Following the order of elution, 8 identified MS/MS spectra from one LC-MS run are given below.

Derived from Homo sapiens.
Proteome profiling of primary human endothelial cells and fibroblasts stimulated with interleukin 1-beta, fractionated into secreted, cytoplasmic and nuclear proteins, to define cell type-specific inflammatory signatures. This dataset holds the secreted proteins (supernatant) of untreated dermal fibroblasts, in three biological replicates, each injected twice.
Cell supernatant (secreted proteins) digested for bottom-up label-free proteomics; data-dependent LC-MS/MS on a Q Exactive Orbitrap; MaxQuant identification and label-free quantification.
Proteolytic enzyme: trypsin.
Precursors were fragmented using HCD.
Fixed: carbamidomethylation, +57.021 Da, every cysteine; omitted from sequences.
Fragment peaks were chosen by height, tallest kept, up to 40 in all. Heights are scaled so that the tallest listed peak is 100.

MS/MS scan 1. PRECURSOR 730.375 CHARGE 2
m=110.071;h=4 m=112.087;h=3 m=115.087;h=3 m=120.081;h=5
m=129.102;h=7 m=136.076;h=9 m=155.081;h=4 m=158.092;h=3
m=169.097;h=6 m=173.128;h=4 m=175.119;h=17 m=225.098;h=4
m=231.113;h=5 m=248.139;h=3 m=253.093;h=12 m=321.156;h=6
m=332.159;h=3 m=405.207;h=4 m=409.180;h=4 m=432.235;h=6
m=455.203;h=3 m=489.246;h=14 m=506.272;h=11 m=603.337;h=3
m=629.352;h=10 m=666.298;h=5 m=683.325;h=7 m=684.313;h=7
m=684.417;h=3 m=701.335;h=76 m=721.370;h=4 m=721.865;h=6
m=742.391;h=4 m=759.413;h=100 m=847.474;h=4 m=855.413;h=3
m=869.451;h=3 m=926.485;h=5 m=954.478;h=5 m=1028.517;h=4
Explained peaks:
y7 759.413
b6 701.335
y1 175.119
y4-NH3 489.246
y4 506.272
Imm-Y 136.076
b6-NH3 684.313
b6-H2O 683.325
b3 432.235
y2-NH3 321.156
internal PA 169.097
p-NH3++ 721.865
Imm-F 120.081
a9 926.485
b9 954.478
y10 1028.517
p-H2O++ 721.370
y7-NH3 742.391
internal GP 155.081
a2 248.139
Imm-R-NH3 112.087
y1-NH3 158.092
b8 855.413
internal PAY 332.159
Assignment: QFRGPDPGVPAYR
Est. probability: 90%
Explained intensity: 80%
Species: Homo sapiens
Stretches of unproven order: Q1-R3, G4-D6, P7-G8, P10-Y12

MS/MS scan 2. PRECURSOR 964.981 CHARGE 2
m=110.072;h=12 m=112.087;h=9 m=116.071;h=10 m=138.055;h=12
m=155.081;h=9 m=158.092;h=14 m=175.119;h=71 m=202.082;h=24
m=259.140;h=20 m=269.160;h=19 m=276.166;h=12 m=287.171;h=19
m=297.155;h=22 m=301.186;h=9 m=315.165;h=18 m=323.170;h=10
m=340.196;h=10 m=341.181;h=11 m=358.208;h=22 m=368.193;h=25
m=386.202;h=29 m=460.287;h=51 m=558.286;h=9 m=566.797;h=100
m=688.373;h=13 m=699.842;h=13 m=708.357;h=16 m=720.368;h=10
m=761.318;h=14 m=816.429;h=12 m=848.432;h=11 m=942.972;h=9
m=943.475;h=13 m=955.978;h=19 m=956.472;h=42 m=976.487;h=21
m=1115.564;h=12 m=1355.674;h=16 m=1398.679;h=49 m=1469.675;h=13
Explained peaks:
y9++ 566.797
y1 175.119
y4 460.287
y12-NH3 1398.679
p-NH3++ 956.472
b5 386.202
b5-H2O 368.193
b3 202.082
a5 358.208
b4-H2O 297.155
y8 976.487
y2-NH3 259.140
a4 287.171
p-H2O++ 955.978
b4 315.165
y12++ 708.357
y1-NH3 158.092
y12-NH3++ 699.842
b14 1469.675
y2 276.166
y9-NH3 1115.564
y7 848.432
y6 720.368
y9-NH3++ 558.286
Imm-R-NH3 112.087
Assignment: GGSLAQPADRQQMEALTR
Est. probability: 99%
Explained intensity: 79%
Species: Homo sapiens
Stretches of unproven order: G1-S3, P7-D9, M13-E14, A15-L16

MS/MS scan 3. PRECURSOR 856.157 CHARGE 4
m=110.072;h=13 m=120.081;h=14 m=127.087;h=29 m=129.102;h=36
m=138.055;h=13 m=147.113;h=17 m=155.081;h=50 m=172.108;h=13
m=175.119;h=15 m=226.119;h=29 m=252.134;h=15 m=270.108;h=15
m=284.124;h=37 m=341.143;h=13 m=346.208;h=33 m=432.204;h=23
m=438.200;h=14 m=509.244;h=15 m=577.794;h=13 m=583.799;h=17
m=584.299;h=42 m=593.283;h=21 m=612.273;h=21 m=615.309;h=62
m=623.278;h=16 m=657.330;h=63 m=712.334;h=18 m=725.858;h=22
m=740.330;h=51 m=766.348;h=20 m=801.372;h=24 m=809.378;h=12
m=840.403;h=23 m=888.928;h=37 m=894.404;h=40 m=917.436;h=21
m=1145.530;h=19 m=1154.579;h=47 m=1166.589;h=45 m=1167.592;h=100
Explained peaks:
y7 615.309
b8 740.330
internal PG 155.081
y13 1154.579
b10 894.404
internal GEP 284.124
y20++ 888.928
y1-H2O 129.102
y4 346.208
b3 226.119
internal PG-CO 127.087
y9 801.372
y19++ 840.403
y21++ 917.436
b7-H2O 593.283
internal PGDRGE 612.273
b13 1145.530
a8 712.334
y1 147.113
internal PGP 252.134
y17+++ 509.244
internal PGD 270.108
internal PPGAD 438.200
Imm-F 120.081
internal APGD 341.143
y13++ 577.794
Assignment: GAPGDRGEPGPPGPAGFAGPPGADGQPGAKGEPGDAGAK
Est. probability: 90%
Explained intensity: 63%
Species: Homo sapiens
Stretches of unproven order: G1-P3, G4-E8, P9-G10, P11-G13, P14-A18, P21-G22, A23-Q26, P27-K30, G31-E32, P33-D35, A36-A38

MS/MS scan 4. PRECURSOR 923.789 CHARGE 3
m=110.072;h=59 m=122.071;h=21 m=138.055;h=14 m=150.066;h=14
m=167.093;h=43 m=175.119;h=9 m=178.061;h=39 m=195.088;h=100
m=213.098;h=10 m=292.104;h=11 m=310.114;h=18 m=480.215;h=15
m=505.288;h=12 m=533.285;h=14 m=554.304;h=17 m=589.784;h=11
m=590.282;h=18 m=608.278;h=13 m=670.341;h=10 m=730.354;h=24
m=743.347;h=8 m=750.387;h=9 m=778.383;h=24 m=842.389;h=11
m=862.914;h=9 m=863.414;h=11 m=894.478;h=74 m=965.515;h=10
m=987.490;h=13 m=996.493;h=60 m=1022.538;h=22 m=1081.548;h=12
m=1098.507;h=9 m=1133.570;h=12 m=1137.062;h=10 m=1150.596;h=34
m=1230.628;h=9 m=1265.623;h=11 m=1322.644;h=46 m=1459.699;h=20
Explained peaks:
b2 195.088
y10 894.478
y22++ 996.493
Imm-H 110.072
y15 1322.644
a2 167.093
y13 1150.596
b8 778.383
y16++ 730.354
y12 1022.538
y16 1459.699
b3 310.114
y6 554.304
b5 480.215
internal PGIAGH 533.285
y22-H2O++ 987.490
b6 608.278
y13-NH3 1133.570
y24++ 1081.548
y14 1265.623
b3-H2O 292.104
y19++ 13C 863.414
y11 965.515
a8 750.387
y1 175.119
y19++ 862.914
y27++ 1230.628
Assignment: GHN[+0.9840]GLQGLPGIAGHHGDQGAPGSVGPAGPR
Est. probability: 99%
Explained intensity: 79%
Species: Homo sapiens
Stretches of unproven order: G1-H2, G4-L5, G7-L8, P9-I11, A12-H14, P21-V24, G25-P29

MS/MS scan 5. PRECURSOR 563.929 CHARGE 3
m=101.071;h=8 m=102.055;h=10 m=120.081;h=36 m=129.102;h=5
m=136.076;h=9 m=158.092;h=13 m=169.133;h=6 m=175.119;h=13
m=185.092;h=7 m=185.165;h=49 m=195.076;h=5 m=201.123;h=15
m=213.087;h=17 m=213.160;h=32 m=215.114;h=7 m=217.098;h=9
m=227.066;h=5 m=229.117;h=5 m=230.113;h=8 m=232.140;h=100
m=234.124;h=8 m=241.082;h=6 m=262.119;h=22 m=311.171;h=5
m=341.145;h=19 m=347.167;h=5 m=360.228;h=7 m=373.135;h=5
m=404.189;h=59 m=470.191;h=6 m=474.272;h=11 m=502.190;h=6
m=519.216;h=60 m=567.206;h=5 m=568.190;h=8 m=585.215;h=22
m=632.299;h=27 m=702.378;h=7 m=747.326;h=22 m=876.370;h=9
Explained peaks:
y2 232.140
y5 519.216
y4 404.189
a2 185.165
Imm-F 120.081
b2 213.160
y6 632.299
internal FN 262.119
y7 747.326
internal PDQED 585.215
internal PDQ 341.145
internal PD 213.087
internal DL-CO 201.123
y1 175.119
y1-NH3 158.092
b4 474.272
Imm-E 102.055
y8 876.370
Imm-Q 101.071
internal FN-CO 234.124
internal PD-CO 185.092
b3 360.228
y2-NH3 215.114
internal PDQE 470.191
y5-NH3 502.190
internal DL 229.117
y3 347.167
internal DQE 373.135
Assignment: LVFNPDQEDLDGDGR
Est. probability: 99%
Explained intensity: 88%
Species: Homo sapiens
Stretches of unproven order: L1-V2, P5-Q7

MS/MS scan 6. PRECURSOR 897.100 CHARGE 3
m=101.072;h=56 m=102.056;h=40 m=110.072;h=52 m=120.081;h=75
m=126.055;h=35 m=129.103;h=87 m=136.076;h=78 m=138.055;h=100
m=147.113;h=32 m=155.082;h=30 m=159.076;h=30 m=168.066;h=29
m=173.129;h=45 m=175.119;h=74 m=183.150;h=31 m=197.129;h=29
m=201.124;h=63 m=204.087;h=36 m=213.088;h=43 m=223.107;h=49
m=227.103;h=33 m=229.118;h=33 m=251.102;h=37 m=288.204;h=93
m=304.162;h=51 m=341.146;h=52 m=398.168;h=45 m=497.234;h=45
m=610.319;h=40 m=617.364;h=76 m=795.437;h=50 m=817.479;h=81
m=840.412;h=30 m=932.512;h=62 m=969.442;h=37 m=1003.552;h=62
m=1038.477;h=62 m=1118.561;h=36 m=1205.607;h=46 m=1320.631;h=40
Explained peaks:
y2 288.204
y7 817.479
y5 617.364
y1 175.119
b10-H2O 1038.477
y8 932.512
y9 1003.552
Imm-Q 101.072
y11 1205.607
internal PDGQ 398.168
internal PDGQV 497.234
b6 610.319
y12 1320.631
Imm-E 102.056
b9 969.442
y10 1118.561
a2 183.150
b8 840.412
Assignment: LPDGQVTEESLQADSDADSISLELR selected as M+1
Est. probability: 90%
Explained intensity: 47%
Species: Homo sapiens
Stretches of unproven order: L1-V6, T7-E8, S10-A13, S19-I20, S21-E23

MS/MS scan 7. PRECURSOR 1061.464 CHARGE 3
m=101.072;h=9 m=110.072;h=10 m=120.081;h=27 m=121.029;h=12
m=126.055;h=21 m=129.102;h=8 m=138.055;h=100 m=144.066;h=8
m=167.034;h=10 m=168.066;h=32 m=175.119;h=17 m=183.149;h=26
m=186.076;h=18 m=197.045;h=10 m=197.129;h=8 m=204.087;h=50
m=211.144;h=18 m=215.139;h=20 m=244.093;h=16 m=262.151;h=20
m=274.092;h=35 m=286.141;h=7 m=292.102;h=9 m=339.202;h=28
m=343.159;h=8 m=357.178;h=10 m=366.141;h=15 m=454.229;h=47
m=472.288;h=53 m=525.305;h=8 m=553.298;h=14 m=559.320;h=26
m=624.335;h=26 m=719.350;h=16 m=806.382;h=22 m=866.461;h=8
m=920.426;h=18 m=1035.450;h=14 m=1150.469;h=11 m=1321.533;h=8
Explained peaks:
y4 472.288
internal PIQD 454.229
internal PIQ 339.202
Imm-F 120.081
y5 559.320
internal PIQDVA 624.335
y7 806.382
y2 262.151
a2 215.139
y8 920.426
y1 175.119
y6 719.350
internal PIQDV 553.298
y9 1035.450
y10 1150.469
internal IQD 357.178
Imm-Q 101.072
b8 866.461
internal QDV 343.159
y12 1321.533
internal DVA 286.141
Assignment: EIPIQDVAIQDFTCDDGNDDNSCSPLSR selected as M+1
Est. probability: 90%
Explained intensity: 50%
Species: Homo sapiens
Stretches of unproven order: E1-A8, I9-D16, G17-N18, P25-L26

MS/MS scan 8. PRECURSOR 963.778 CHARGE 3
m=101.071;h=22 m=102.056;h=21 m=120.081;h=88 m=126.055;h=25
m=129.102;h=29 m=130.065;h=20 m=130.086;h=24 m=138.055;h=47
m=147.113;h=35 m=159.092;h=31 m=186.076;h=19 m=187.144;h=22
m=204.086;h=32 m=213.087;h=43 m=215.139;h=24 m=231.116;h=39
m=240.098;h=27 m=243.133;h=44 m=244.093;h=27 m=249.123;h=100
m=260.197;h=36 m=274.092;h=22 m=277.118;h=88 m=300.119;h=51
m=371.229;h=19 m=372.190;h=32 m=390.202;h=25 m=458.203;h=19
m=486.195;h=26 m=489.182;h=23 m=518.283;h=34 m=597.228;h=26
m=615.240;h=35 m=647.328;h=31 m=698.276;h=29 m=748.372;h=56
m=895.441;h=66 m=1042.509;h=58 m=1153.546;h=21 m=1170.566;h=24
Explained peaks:
a2 249.123
b2 277.118
Imm-F 120.081
y7 895.441
y8 1042.509
y6 748.372
internal PDS 300.119
internal LE 243.133
internal PD 213.087
y2 260.197
internal PDSWE 615.240
y1 147.113
y4 518.283
b3-H2O 372.190
y5 647.328
Imm-W 159.092
y1-H2O 129.102
internal DQ 244.093
internal PDSW 486.195
b3 390.202
y1-NH3 130.086
internal TL 215.139
y9 1170.566
internal TEEE 489.182
internal TL-CO 187.144
Imm-Q 101.071
a1 102.056
y9-NH3 1153.546
y3-H2O 371.229
Assignment: EFLEPDSWETLDQQQFFTEEELK selected as M+1
Est. probability: 90%
Explained intensity: 79%
Species: Homo sapiens
Stretches of unproven order: E1-F2, E4-Q14